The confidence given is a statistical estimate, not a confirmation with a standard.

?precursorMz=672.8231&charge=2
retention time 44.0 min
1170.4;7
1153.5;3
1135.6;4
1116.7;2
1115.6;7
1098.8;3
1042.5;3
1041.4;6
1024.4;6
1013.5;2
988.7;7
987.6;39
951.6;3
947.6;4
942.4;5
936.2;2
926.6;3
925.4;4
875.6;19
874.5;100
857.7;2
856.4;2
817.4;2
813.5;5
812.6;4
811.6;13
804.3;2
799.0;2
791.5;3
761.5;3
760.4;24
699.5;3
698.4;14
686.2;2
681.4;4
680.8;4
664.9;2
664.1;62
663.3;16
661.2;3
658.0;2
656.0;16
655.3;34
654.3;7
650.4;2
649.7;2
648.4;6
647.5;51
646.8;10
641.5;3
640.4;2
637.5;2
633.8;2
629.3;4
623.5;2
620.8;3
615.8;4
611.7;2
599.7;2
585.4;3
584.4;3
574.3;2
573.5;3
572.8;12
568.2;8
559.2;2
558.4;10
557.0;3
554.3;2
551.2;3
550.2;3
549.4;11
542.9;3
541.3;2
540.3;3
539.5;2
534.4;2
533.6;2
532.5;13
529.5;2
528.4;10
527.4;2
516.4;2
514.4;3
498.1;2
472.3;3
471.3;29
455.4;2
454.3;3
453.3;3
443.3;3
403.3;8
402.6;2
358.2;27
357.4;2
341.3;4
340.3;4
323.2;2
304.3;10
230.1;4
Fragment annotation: 874.5 -> y7 | 664.1 -> parent-H2O^2+ | 647.5 -> y5 | 987.6 -> y8 | 471.3 -> b4 | 358.2 -> b3 | 760.4 -> y6 | 875.6 -> y7 isotope | 698.4 -> b6 | 532.5 -> y4 | 549.4 -> y9-H2O^2+ | 558.4 -> y9^2+ | 304.3 -> y2 | 403.3 -> y3 | 1115.6 -> y9 | 988.7 -> y8 isotope | 648.4 -> y5 isotope | 813.5 -> b7 | 681.4 -> b6-NH3 | 629.3 -> y5-H2O | 340.3 -> b3-H2O | 925.4 -> b8-NH3 | 230.1 -> b2 | 443.3 -> a4 | 453.3 -> b4-H2O | 585.4 -> b5 | 699.5 -> b6 isotope | 761.5 -> y6 isotope | 1153.5 -> b10-NH3 | 514.4 -> y4-H2O | 472.3 -> b4 isotope | 1013.5 -> a9 | 533.6 -> y4 isotope | 1116.7 -> y9 isotope | 856.4 -> y7-H2O
Sequence: NDQINLDEVER (0.99)
Modifications: none; Formula: C54H89N17O23; Mass error: -0.1 ppm; Matched intensity: 64%; Bond coverage: 8 of 10; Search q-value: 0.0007; Residues whose order the peaks leave open: N1-D2, E10-R11

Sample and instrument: Sampled organism(s): Bacteroides thetaiotaomicron. Recorded for this sample: strain: 3731. Proteolysis: trypsin. Peptides were fragmented with CID and the spectra were recorded on LTQ Orbitrap Classic. Fragments were measured at unit resolution, so match them within 0.5 m/z.